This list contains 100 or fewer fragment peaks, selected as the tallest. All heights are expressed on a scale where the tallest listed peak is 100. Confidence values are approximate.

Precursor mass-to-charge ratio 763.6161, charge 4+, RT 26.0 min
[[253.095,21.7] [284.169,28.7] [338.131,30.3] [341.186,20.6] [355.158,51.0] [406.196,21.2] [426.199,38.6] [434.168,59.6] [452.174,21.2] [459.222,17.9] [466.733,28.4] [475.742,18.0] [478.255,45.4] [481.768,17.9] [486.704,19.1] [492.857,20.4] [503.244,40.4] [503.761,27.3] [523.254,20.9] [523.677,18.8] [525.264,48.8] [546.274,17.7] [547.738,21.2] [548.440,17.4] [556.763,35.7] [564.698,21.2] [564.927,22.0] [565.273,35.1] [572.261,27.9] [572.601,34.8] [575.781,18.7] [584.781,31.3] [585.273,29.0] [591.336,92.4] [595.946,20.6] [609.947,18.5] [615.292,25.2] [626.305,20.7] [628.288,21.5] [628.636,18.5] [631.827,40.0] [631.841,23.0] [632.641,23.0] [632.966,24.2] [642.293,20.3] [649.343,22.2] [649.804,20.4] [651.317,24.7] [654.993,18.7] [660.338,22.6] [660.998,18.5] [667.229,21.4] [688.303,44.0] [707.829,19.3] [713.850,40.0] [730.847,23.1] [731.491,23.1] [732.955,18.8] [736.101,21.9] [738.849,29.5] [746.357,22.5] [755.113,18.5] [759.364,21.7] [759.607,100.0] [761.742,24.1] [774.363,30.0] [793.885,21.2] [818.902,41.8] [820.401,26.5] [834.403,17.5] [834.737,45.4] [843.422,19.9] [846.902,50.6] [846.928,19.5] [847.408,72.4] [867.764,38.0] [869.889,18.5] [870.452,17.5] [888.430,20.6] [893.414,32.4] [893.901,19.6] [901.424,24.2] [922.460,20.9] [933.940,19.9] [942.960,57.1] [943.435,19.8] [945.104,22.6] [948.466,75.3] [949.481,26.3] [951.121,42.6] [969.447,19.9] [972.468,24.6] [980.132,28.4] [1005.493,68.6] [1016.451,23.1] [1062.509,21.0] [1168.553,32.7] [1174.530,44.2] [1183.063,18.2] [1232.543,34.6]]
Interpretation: NSSYVHGGVDASGKPQEAVYGQNDIH(+57.02)HK
Match probability: 55%
Not ruled out: NSSYVHGGVDASGKPQEAVYGQNDIHH(+57.02)K [35%]
Protein's organism: Homo sapiens | Neutral mass: 3050.435 Da
Marked peaks (first sequence): 284.17 -> y2 | 426.20 -> internal PQEA | 434.17 -> b4-H2O | 452.17 -> b4 | 478.26 -> y3 | 503.24 -> y8++ | 525.26 -> internal PQEAV | 575.78 -> y9-H2O++ | 584.78 -> y9++ | 591.34 -> y4 | 628.64 -> b19+++ | 688.30 -> b6 | 759.36 -> precursor-NH3++++ | 820.40 -> y6 | 834.40 -> y23+++ | 834.74 -> y23+++ isotope | 846.90 -> y14++ | 847.41 -> y14++ isotope | 901.42 -> b9 | 933.94 -> b19-NH3++ | 948.47 -> y7 | 1005.49 -> y8 | 1016.45 -> b10 | 1168.55 -> y9 | 1174.53 -> b12

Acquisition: The sample under study is from Homo sapiens. The sample: strain: FreeStyle 293-F; material: cells; treatment: biotinylated GCGR agonist; dose: 1 µM; time: 10 min. Digestion of the proteins employed trypsin.